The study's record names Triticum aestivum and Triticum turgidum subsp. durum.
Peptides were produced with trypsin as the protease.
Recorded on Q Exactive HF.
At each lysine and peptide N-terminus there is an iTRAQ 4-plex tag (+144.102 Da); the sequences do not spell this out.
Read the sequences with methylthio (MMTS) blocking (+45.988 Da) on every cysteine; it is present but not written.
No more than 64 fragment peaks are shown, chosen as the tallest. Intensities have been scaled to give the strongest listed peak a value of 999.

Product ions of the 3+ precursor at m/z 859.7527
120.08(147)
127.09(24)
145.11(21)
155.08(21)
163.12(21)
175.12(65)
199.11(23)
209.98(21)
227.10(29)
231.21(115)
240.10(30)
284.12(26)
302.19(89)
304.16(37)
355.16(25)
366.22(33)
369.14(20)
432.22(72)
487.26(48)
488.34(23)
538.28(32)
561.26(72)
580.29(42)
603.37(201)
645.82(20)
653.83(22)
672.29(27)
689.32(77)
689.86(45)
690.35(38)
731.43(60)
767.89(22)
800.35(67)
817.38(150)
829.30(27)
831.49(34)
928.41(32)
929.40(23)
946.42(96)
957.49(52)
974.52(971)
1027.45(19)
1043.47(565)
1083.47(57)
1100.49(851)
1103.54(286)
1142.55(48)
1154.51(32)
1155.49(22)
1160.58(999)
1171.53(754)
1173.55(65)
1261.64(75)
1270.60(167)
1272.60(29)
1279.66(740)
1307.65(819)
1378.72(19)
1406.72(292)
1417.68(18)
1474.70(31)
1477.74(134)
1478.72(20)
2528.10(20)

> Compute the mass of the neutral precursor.
Multiplying (m/z − 1.00728) by 3 gives a neutral mass of 2576.236 Da.

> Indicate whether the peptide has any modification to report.
No reportable modification.

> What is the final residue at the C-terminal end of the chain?
Arginine, R.

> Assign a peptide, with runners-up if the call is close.
1. AKDQQDEGFVAGPEQQEQER	very high, 99%

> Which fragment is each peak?
1160.58  b8
974.52  b6
1100.49  y9
1307.65  b9
1171.53  y10
1279.66  a9
1043.47  y8
1406.72  b10
1103.54  b7
603.37  b3
1270.60  y11
817.38  y6
120.08  imm. F
1477.74  b11
946.42  y7
302.19  b3^2+
689.32  y5
561.26  y4
432.22  y3
800.35  y6-NH3
175.12  y1
731.43  b4
1083.47  y9-NH3
957.49  b6-NH3
304.16  y2
366.22  b4^2+
1154.51  y10-NH3
928.41  y7-H2O
1474.70  y13
227.10  PE internal
672.29  y5-NH3
284.12  GPE internal
355.16  PEQ internal
127.09  GP-CO internal
199.11  PE-CO internal
488.34  b2
929.40  y7-NH3
767.89  b12^2+
145.11  cleaved tag
155.08  GP internal
645.82  b9-NH3^2+
1378.72  a10
1417.68  y12